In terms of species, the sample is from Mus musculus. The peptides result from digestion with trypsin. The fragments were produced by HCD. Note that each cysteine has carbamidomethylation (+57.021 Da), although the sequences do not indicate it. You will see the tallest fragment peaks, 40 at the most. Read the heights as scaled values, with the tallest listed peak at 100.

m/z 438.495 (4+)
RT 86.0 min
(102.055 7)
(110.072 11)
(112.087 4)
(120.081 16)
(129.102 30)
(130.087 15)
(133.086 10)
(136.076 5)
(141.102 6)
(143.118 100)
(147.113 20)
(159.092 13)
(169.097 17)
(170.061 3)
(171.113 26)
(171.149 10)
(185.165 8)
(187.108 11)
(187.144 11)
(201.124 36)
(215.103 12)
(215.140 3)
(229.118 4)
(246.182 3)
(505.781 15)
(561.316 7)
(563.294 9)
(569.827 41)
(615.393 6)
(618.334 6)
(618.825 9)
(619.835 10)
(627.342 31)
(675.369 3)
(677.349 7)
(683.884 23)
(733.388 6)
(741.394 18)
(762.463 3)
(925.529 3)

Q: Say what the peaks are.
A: imm R-NH3 (112.087), imm F (120.081), y1-H2O (129.102), y1-NH3 (130.087), imm Y (136.076), a2 (143.118), y1 (147.113), b2 (171.113), int VD-CO (187.108), int DL-CO (201.124), int VD (215.103), int DL (229.118), y2 (246.182), y10-NH3 2+ (561.316), y10 2+ (569.827), y6 (615.393), y11-NH3 2+ (618.825), y11 2+ (627.342), y12-NH3 2+ (675.369), y12 2+ (683.884), y13 2+ (741.394), y7 (762.463), y8 (925.529)

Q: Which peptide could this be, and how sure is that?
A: AVVDLN(+0.98)GRYFGGRVVK
Match confidence: confident

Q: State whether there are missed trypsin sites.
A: 2; cleavage was missed after R8 and R13.

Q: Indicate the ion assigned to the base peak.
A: The ion at m/z 143.118 is a2, corresponding to the first 2 residues (AV), charge 1+, minus CO.

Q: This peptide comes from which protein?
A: Splicing factor 45 (Rbm17, Q8JZX4), residues 372 to 387.